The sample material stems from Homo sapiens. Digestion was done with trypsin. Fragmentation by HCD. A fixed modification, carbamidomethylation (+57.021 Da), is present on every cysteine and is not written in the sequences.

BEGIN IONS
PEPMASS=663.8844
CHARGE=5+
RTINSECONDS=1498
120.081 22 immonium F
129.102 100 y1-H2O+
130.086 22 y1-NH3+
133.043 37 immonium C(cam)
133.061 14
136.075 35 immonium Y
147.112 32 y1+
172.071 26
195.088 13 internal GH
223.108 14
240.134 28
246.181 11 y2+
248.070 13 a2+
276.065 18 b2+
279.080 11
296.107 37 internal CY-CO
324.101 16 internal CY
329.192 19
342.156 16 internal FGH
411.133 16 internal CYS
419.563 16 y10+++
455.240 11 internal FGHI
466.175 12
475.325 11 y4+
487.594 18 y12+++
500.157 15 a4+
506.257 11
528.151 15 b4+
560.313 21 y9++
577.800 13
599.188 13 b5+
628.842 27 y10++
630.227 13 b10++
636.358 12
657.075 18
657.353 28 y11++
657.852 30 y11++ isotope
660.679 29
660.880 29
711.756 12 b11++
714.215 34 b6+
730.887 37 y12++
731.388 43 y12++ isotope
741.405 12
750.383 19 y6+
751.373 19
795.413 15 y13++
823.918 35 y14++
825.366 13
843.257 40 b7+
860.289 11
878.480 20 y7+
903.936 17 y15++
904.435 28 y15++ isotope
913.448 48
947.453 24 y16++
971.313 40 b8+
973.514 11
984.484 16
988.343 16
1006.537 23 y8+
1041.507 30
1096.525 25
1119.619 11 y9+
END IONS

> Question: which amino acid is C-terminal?
K, lysine.

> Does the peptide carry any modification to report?
No, none to report.

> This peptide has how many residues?
The peptide has 27 residues.

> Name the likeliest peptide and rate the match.
DCDHADEQKCYSCGEFGHIQKDCTKVK (confidence 0.99)

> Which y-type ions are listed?
y1, y2, y4, y6, y7, y8, y9, y10, y11, y12, y13, y14, y15 and y16.

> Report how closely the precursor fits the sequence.
Compared with the calculated m/z (663.8843), the error amounts to +0.2 ppm.